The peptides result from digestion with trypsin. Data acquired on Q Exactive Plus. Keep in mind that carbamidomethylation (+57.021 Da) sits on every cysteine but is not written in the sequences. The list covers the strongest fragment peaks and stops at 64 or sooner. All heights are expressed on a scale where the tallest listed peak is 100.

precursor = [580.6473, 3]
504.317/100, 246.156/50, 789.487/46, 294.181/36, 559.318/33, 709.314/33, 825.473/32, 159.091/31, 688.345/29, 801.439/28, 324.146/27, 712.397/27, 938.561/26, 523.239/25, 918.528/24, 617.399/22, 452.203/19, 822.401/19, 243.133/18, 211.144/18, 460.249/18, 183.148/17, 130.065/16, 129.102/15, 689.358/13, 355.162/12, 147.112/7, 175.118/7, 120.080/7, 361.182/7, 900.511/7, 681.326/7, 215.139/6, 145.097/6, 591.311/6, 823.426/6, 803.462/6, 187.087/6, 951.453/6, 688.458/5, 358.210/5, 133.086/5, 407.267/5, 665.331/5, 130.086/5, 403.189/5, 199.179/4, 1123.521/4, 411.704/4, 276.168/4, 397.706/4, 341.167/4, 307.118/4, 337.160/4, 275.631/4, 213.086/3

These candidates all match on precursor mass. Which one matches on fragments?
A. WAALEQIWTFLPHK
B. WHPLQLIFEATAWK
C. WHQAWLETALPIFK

C
Matches among the b and y ions: 1 for A, 2 for B and 16 for C.

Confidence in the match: 0.99
Peaks accounted for: 120.080 (imm(F)) | 129.102 (y1-H2O) | 130.086 (y1-NH3) | 147.112 (y1) | 159.091 (imm(W)) | 183.148 (internal-LP-CO) | 211.144 (internal-LP) | 215.139 (internal-LE-CO) | 243.133 (internal-LE) | 276.168 (y2-H2O) | 294.181 (y2) | 324.146 (b2) | 337.160 (internal-HQA) | 355.162 (b5²⁺) | 358.210 (internal-PIF) | 403.189 (b6-NH3²⁺) | 407.267 (y3) | 411.704 (b6²⁺) | 452.203 (b3) | 504.317 (y4) | 523.239 (b4) | 617.399 (y5) | 681.326 (a5) | 709.314 (b5) | 789.487 (y7) | 822.401 (b6) | 900.511 (y8-H2O) | 918.528 (y8) | 951.453 (b7) | 1123.521 (b9)